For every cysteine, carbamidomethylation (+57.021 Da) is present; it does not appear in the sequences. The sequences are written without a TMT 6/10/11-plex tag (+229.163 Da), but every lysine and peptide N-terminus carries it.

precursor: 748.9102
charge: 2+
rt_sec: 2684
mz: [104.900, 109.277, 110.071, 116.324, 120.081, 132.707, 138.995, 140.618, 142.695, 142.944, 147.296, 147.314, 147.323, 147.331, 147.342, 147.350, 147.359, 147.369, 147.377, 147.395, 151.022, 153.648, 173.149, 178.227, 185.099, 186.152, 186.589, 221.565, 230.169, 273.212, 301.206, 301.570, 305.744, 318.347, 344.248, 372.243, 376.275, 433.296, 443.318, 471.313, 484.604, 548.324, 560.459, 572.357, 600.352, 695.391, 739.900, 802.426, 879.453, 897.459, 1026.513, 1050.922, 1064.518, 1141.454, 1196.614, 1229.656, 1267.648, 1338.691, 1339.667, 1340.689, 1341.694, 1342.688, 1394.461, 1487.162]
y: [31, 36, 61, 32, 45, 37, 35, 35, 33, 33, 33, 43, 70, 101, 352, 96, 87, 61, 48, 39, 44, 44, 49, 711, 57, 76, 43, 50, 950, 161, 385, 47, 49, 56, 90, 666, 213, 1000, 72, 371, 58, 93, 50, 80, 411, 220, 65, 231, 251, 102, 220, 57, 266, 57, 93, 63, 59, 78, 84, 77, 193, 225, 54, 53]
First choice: AAVEW[Oxidation]FDGK
Match probability: 0.90
Modified residues: oxidation on W5
Formula: C64[13C]8H107N13[15N]2O19
Calculated monoisotopic mass: 1495.8077 Da
Precursor mass error: -1.2 ppm
Backbone bonds with an ion: 8 of 8
From protein: EWS RNA-binding protein 1 (Ewsr1, A0A140UHY3)
Residues: 431-439
Protein's organism: Rattus norvegicus
Interpreted peaks: 433.296 y2; 230.169 whole tag; 372.243 b2; 600.352 b4; 301.206 b1; 471.313 b3; 1064.518 b7; 879.453 y5-H2O; 802.426 b5; 695.391 y4; 1026.513 y6; 376.275 y1; 273.212 a1; 897.459 y5; 1196.614 y8; 548.324 y3; 344.248 a2; 572.357 a4; 443.318 a3; 739.900 prec-H2O++; 120.081 immonium F

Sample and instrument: Biological source: Rattus norvegicus. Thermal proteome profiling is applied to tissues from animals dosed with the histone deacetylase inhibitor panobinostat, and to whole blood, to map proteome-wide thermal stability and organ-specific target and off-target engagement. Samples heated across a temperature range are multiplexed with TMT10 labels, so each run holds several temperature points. Protease: trypsin. Note that the data were acquired on Q Exactive with HCD fragmentation.